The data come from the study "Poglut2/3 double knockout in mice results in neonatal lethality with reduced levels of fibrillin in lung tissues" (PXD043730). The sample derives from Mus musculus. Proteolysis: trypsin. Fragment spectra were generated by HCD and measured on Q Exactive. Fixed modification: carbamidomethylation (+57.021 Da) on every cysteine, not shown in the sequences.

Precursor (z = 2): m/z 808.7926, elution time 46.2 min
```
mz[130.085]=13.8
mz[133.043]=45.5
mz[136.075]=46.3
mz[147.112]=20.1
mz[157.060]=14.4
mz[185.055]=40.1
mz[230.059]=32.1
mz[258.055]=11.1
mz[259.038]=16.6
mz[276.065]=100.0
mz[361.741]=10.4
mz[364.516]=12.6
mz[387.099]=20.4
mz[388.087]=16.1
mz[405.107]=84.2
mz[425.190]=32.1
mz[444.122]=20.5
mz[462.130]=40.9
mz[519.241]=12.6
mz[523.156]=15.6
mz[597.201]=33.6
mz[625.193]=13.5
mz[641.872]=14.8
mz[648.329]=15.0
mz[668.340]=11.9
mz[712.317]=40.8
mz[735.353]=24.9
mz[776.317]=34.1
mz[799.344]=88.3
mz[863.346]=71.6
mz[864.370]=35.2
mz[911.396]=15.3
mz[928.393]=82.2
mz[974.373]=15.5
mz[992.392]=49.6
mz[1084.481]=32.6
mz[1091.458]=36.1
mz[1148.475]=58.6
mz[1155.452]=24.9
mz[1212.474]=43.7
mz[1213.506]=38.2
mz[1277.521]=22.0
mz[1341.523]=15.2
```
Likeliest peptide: CDEGYESGFM(ox)MM(ox)K, toss-up, 50% / CDEGYESGFM(ox)M(ox)MK, toss-up, 45%
Protein match: Fibrillin-1 (Fbn1, Q61554) | Organism: Mus musculus
Peak assignments (first sequence): y(1)-NH3 (130.085) | a(1) (133.043) | imm. Y (136.075) | y(1) (147.112) | b(2)-H2O (258.055) | b(2) (276.065) | b(3)-H2O (387.099) | b(3) (405.107) | y(3) (425.190) | b(4)-H2O (444.122) | b(4) (462.130) | a(5) (597.201) | b(5) (625.193) | y(6)-CH4SO (712.317) | y(6) (776.317) | y(7)-CH4SO (799.344) | y(7) (863.346) | y(8)-CH4SO (928.393) | y(8)-H2O (974.373) | y(8) (992.392) | y(9)-CH4SO (1091.458) | y(10)-CH4SO (1148.475) | y(9) (1155.452) | y(10) (1212.474) | y(11)-CH4SO (1277.521) | y(11) (1341.523)